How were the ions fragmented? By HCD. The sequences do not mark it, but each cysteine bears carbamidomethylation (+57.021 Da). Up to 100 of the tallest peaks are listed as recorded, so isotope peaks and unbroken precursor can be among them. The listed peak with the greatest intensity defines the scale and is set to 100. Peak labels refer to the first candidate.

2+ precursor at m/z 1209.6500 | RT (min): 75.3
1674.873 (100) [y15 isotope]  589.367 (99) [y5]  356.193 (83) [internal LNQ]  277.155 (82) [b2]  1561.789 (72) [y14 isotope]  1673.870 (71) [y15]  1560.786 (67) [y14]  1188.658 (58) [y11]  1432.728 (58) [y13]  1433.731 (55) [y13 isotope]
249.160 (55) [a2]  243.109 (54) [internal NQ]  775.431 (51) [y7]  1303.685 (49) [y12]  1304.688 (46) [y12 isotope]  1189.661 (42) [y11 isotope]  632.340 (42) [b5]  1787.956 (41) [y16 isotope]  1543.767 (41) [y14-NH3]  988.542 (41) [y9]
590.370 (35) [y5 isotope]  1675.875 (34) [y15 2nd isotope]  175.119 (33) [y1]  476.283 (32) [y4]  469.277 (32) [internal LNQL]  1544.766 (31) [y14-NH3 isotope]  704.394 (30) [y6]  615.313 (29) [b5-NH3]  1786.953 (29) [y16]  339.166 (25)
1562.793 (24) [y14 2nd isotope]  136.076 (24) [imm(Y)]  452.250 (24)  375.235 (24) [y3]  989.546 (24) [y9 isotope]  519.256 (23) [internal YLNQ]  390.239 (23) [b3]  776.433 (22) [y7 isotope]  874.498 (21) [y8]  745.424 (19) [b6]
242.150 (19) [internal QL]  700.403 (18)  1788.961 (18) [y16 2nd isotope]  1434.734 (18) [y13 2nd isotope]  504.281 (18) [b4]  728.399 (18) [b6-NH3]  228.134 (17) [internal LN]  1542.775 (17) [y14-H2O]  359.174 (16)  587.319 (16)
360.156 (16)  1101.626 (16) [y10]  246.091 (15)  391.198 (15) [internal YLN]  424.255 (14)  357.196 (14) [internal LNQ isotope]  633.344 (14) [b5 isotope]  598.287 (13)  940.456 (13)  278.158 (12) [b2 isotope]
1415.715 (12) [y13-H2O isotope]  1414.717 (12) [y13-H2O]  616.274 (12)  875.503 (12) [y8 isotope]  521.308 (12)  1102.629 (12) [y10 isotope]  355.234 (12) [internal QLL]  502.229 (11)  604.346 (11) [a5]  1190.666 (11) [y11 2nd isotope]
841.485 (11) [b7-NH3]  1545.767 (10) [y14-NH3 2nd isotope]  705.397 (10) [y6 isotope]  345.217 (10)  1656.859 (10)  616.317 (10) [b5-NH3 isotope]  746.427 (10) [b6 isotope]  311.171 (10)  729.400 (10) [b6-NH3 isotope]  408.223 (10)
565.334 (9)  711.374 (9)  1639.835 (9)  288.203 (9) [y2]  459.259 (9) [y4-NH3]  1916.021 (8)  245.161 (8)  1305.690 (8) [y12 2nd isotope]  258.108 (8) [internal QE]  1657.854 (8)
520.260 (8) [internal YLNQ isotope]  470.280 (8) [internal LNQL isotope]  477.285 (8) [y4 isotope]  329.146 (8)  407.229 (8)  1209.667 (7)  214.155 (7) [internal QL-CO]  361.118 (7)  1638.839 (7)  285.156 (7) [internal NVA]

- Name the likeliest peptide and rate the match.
  IYLNQLLQEDSLNVADLTSLR (confident)

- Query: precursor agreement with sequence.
  Calc. m/z 1209.6474, error +2.2 ppm.

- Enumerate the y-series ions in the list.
  y1, y2, y3, y4, y5, y6, y7, y8, y9, y10, y11, y12, y13, y14, y15 and y16.

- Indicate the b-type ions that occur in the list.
  b2, b3, b4, b5 and b6.